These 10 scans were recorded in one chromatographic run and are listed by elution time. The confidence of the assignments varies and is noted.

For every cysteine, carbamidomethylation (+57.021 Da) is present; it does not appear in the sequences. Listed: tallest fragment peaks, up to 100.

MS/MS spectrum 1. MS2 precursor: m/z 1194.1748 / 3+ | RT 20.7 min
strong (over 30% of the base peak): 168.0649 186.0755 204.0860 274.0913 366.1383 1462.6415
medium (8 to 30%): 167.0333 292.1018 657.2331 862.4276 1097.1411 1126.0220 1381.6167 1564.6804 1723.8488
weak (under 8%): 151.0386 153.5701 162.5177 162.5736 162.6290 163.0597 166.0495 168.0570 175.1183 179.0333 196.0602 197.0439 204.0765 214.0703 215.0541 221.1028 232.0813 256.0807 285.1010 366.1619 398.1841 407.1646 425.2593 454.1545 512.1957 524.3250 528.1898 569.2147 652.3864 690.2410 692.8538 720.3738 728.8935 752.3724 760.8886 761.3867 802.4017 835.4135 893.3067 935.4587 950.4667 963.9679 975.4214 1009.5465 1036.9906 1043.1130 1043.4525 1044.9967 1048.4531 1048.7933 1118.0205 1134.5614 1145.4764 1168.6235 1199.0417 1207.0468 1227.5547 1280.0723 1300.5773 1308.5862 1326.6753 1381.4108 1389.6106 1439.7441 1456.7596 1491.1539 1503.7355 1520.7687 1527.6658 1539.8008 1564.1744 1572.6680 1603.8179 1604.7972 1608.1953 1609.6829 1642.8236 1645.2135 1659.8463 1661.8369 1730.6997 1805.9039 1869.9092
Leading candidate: M(ox)HLN(HexNAc4Hex5Fuc1NeuAc1)GSNVQVLHR
Confidence: probable
Chemical formula: C142H234N28O76S
Theoretical neutral mass: 3579.5027 Da
Mass error: -0.0 ppm
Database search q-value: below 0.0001
What each peak is:
* 168.0649 = HexNAc-2H2O oxonium
* 175.1183 = y1
* 186.0755 = HexNAc-H2O oxonium
* 204.0860 = HexNAc oxonium
* 221.1028 = b2-CH4SO
* 274.0913 = NeuAc-H2O oxonium
* 285.1010 = b2
* 292.1018 = NeuAc oxonium
* 366.1383 = HexHexNAc oxonium
* 398.1841 = b3
* 425.2593 = y3
* 512.1957 = HexHexNAcFuc oxonium
* 524.3250 = y4
* 528.1898 = Hex2HexNAc oxonium
* 652.3864 = y5
* 657.2331 = HexHexNAcNeuAc oxonium
* 760.8886 = Y0^2+
* 761.3867 = Y0^2+ isotope
* 862.4276 = Y1^2+
* 935.4587 = Y1+Fuc^2+
* 963.9679 = Y2^2+
* 1009.5465 = y9
* 1036.9906 = Y2+Fuc^2+
* 1044.9967 = Y3^2+
* 1126.0220 = Y4^2+
* 1207.0468 = Y5^2+
* 1520.7687 = Y0
* 1723.8488 = Y1
* 1869.9092 = Y1+Fuc

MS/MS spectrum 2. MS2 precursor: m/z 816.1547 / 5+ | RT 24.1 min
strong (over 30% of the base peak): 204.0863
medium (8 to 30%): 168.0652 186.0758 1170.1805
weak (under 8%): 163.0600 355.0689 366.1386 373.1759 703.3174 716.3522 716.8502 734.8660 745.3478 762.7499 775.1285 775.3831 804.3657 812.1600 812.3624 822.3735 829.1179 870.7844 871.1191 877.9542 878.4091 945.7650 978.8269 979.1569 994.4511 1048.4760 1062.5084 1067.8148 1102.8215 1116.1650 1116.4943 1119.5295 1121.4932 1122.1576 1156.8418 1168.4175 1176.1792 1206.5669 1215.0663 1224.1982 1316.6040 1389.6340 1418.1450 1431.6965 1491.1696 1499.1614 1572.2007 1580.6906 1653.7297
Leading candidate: no peptide assigned

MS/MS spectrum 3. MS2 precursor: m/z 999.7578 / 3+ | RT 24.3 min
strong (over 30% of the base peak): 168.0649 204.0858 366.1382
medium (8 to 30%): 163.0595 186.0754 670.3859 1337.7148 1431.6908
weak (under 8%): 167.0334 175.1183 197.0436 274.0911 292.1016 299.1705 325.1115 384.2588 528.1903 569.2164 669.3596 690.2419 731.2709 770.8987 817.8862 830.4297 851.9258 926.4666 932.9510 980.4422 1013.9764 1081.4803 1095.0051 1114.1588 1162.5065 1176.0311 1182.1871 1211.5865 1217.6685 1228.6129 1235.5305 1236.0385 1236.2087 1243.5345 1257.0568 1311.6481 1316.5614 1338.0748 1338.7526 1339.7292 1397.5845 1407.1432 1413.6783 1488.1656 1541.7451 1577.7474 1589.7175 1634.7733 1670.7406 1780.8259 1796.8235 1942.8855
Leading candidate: ENISDPTSPLR, glycosylated (about 1769 Da of glycan, composition uncertain)
Confidence: probable
What each peak is:
* 168.0649 = HexNAc-2H2O oxonium
* 175.1183 = y1
* 186.0754 = HexNAc-H2O oxonium
* 204.0858 = HexNAc oxonium
* 366.1382 = HexHexNAc oxonium
* 528.1903 = Hex2HexNAc oxonium
* 670.3859 = y6
* 817.8862 = Y2^2+
* 1228.6129 = Y0
* 1431.6908 = Y1
* 1577.7474 = Y1+Fuc
* 1634.7733 = Y2
* 1780.8259 = Y2+Fuc
* 1796.8235 = Y3

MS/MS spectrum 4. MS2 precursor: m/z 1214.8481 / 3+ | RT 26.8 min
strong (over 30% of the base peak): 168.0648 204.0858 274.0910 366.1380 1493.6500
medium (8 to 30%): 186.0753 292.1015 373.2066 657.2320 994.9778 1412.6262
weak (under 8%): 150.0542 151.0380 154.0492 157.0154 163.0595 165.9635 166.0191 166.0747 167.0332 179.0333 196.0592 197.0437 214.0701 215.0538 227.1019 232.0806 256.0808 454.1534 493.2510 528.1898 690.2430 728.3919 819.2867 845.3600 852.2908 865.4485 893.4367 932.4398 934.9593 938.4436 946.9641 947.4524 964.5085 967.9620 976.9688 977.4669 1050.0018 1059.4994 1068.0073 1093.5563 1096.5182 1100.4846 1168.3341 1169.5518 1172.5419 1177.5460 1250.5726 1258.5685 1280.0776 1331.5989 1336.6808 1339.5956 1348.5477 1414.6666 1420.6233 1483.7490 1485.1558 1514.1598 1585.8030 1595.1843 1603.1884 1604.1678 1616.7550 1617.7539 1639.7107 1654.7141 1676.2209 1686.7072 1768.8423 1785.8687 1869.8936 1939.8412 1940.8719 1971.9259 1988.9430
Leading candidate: N(HexNAc3Hex5Fuc1NeuAc1)STFGSVEVHNLQPEK
Confidence: probable
Chemical formula: C148H236N26O79
Theoretical neutral mass: 3641.5249 Da
Mass error: -0.7 ppm
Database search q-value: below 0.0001
What each peak is:
* 168.0648 = HexNAc-2H2O oxonium
* 186.0753 = HexNAc-H2O oxonium
* 204.0858 = HexNAc oxonium
* 227.1019 = internal-PE
* 274.0910 = NeuAc-H2O oxonium
* 292.1015 = NeuAc oxonium
* 366.1380 = HexHexNAc oxonium
* 373.2066 = y3
* 493.2510 = internal-HNLQ
* 528.1898 = Hex2HexNAc oxonium
* 657.2320 = HexHexNAcNeuAc oxonium
* 728.3919 = y6
* 865.4485 = y7
* 893.4367 = Y0^2+
* 964.5085 = y8
* 994.9778 = Y1^2+
* 1068.0073 = Y1+Fuc^2+
* 1093.5563 = y9
* 1096.5182 = Y2^2+
* 1169.5518 = Y2+Fuc^2+
* 1177.5460 = Y3^2+
* 1258.5685 = Y4^2+
* 1336.6808 = y12
* 1339.5956 = Y5^2+
* 1483.7490 = y13
* 1785.8687 = Y0
* 1988.9430 = Y1

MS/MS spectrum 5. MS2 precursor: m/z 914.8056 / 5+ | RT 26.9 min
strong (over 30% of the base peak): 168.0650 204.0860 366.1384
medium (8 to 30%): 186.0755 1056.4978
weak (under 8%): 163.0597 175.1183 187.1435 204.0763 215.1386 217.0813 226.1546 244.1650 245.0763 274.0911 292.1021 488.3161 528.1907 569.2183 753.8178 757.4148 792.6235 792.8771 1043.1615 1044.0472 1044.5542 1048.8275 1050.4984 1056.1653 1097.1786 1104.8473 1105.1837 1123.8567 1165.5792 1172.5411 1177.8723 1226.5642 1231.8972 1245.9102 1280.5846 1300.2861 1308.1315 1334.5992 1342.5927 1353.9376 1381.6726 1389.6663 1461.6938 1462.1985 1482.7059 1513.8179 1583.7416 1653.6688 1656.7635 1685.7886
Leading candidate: no confident match

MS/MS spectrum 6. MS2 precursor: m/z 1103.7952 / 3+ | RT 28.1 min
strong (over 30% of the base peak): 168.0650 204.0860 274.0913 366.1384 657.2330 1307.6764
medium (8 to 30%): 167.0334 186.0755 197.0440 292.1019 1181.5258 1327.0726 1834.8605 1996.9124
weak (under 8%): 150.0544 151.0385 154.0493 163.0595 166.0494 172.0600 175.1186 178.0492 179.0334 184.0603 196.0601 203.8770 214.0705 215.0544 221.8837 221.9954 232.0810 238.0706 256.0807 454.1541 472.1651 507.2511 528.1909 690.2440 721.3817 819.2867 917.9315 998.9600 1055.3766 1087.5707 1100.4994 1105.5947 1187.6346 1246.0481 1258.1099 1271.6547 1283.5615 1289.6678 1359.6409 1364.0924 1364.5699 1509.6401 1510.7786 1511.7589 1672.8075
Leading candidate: GLN(HexNAc4Hex5NeuAc2)VTLSSTGR
Confidence: probable
Chemical formula: C129H217N21O78
Theoretical neutral mass: 3308.3659 Da
Mass error: -0.7 ppm
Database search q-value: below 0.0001
What each peak is:
* 168.0650 = HexNAc-2H2O oxonium
* 175.1186 = y1
* 186.0755 = HexNAc-H2O oxonium
* 204.0860 = HexNAc oxonium
* 274.0913 = NeuAc-H2O oxonium
* 292.1019 = NeuAc oxonium
* 366.1384 = HexHexNAc oxonium
* 507.2511 = y5
* 528.1909 = Hex2HexNAc oxonium
* 657.2330 = HexHexNAcNeuAc oxonium
* 721.3817 = y7
* 917.9315 = Y4^2+
* 998.9600 = Y5^2+
* 1307.6764 = Y1
* 1510.7786 = Y2
* 1672.8075 = Y3
* 1834.8605 = Y4
* 1996.9124 = Y5

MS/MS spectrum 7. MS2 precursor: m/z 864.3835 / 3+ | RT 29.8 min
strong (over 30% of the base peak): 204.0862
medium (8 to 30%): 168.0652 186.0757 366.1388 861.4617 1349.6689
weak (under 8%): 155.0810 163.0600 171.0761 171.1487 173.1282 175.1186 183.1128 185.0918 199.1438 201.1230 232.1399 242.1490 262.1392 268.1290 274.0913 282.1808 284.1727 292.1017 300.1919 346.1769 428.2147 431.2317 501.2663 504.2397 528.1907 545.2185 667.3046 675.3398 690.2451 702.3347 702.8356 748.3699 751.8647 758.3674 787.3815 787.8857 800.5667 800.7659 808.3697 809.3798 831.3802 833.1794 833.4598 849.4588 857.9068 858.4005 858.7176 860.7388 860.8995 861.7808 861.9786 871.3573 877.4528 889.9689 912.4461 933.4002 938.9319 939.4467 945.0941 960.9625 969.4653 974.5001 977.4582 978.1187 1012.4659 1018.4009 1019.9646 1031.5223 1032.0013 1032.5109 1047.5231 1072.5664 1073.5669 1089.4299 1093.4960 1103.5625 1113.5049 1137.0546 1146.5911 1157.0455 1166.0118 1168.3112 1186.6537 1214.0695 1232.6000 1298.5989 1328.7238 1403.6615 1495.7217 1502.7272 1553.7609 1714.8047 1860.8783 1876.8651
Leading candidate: VINETWAWK with an N-glycan of about 1445 Da, composition not settled
Confidence: probable
What each peak is:
* 168.0652 = HexNAc-2H2O oxonium
* 186.0757 = HexNAc-H2O oxonium
* 204.0862 = HexNAc oxonium
* 346.1769 = y5^2+
* 366.1388 = HexHexNAc oxonium
* 528.1907 = Hex2HexNAc oxonium
* 675.3398 = Y1^2+
* 748.3699 = Y1+Fuc^2+
* 857.9068 = Y3^2+
* 938.9319 = Y4^2+
* 1019.9646 = Y5^2+
* 1047.5231 = y8
* 1146.5911 = Y0
* 1349.6689 = Y1
* 1495.7217 = Y1+Fuc
* 1714.8047 = Y3
* 1876.8651 = Y4

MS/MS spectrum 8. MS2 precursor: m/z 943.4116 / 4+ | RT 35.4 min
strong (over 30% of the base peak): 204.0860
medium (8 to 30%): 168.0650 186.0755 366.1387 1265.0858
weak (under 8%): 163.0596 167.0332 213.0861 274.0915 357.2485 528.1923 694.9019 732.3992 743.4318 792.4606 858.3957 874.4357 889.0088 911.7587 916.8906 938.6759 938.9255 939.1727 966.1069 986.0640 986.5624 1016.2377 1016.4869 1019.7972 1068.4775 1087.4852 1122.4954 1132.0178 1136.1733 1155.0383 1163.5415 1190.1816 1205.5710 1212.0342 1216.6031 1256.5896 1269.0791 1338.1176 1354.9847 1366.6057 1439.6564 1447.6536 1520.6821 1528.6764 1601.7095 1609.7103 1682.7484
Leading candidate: no peptide assigned

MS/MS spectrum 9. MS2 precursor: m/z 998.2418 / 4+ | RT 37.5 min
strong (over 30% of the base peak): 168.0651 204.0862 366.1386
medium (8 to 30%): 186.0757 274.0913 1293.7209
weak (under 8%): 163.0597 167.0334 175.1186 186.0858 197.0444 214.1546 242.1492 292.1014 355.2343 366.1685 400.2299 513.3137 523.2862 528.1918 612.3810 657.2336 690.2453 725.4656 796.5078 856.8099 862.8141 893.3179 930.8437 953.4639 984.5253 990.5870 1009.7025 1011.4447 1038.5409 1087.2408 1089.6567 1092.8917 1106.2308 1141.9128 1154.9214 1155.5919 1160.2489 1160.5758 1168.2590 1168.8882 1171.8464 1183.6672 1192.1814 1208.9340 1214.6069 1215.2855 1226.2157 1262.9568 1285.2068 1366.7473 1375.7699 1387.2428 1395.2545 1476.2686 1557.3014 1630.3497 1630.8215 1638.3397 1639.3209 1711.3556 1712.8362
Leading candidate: QLINALQINNTAVGHALVLPAGR plus an N-glycan near 1607 Da; its composition is open
Confidence: probable
What each peak is:
* 168.0651 = HexNAc-2H2O oxonium
* 175.1186 = y1
* 186.0757 = HexNAc-H2O oxonium
* 186.0858 = internal-NA
* 204.0862 = HexNAc oxonium
* 214.1546 = a2
* 242.1492 = b2
* 355.2343 = b3
* 366.1386 = HexHexNAc oxonium
* 400.2299 = y4
* 513.3137 = y5
* 523.2862 = b5-NH3
* 528.1918 = Hex2HexNAc oxonium
* 612.3810 = y6
* 725.4656 = y7
* 796.5078 = y8
* 862.8141 = Y1^3+
* 984.5253 = Y3^3+
* 990.5870 = y10
* 1038.5409 = Y4^3+
* 1089.6567 = y11
* 1192.1814 = Y0^2+
* 1293.7209 = Y1^2+
* 1366.7473 = Y1+Fuc^2+
* 1375.7699 = y14
* 1395.2545 = Y2^2+
* 1557.3014 = Y4^2+
* 1638.3397 = Y5^2+

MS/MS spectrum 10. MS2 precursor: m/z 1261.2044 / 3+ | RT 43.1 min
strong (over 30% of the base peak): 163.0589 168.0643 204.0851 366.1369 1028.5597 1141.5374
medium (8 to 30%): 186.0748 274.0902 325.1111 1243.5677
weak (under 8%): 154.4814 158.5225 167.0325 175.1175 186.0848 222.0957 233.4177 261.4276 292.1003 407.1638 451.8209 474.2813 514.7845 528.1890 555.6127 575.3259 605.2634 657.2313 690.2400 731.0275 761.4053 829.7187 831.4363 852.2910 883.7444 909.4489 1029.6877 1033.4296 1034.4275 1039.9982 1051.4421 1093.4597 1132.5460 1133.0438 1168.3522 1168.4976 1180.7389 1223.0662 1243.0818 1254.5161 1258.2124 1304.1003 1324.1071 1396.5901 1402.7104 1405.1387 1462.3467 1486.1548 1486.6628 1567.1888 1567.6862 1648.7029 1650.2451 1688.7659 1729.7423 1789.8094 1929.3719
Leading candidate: TGYSGPNCTIPGLWTWLR, glycosylated (about 1703 Da of glycan, composition uncertain)
Confidence: probable
What each peak is:
* 168.0643 = HexNAc-2H2O oxonium
* 175.1175 = y1
* 186.0748 = HexNAc-H2O oxonium
* 204.0851 = HexNAc oxonium
* 366.1369 = HexHexNAc oxonium
* 474.2813 = y3
* 514.7845 = y8^2+
* 528.1890 = Hex2HexNAc oxonium
* 575.3259 = y4
* 761.4053 = y5
* 1028.5597 = y8
* 1033.4296 = b10-H2O
* 1034.4275 = b10-NH3
* 1039.9982 = Y0^2+
* 1051.4421 = b10
* 1141.5374 = Y1^2+
* 1243.0818 = Y2^2+
* 1324.1071 = Y3^2+
* 1402.7104 = y11
* 1405.1387 = Y4^2+
* 1486.1548 = Y5^2+
* 1486.6628 = b14-H2O

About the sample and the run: Protein cleavage by trypsin. Fragmentation technique: HCD.